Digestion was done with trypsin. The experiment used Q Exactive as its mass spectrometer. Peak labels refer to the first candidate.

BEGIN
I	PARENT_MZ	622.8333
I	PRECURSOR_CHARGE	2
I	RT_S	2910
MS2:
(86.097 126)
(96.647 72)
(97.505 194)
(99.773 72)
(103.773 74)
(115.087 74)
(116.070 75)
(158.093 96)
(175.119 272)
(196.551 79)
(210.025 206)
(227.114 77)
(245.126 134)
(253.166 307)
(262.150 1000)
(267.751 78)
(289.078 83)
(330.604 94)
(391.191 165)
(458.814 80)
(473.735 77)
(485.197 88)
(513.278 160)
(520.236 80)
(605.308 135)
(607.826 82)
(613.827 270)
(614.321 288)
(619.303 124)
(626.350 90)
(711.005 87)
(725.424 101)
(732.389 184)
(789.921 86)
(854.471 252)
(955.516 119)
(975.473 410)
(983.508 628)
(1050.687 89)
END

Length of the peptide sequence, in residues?
10 amino acid residues.

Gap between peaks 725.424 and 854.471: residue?
With a residue mass of 129.043, glutamate (E) matches the gap of 129.047.

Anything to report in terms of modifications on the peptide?
Nope.

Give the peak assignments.
175.119,y1 +R
262.150,y2 +S
391.191,y3 +E
520.236,y4 +E
619.303,y5 +V
732.389,y6 +L
975.473,y8 +NE
513.278,b4
725.424,b6 +LV
854.471,b7 +E
983.508,b8 +E
158.093,y1-NH3
245.126,y2-NH3
253.166,b2-NH3
955.516,a8
613.827,prec-H2O 2+
614.321,prec-NH3 2+
86.097,imm(L/I)

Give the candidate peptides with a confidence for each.
LRNELVEESR
Certainty: confident

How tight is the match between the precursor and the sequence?
Calc. m/z 622.8333, error 0.0 ppm.

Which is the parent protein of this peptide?
Uncharacterized protein (C3747_146g35, A0A2V2W7M5, Trypanosoma cruzi), residues 653 to 662 (not unique: other genes encoding it, 2).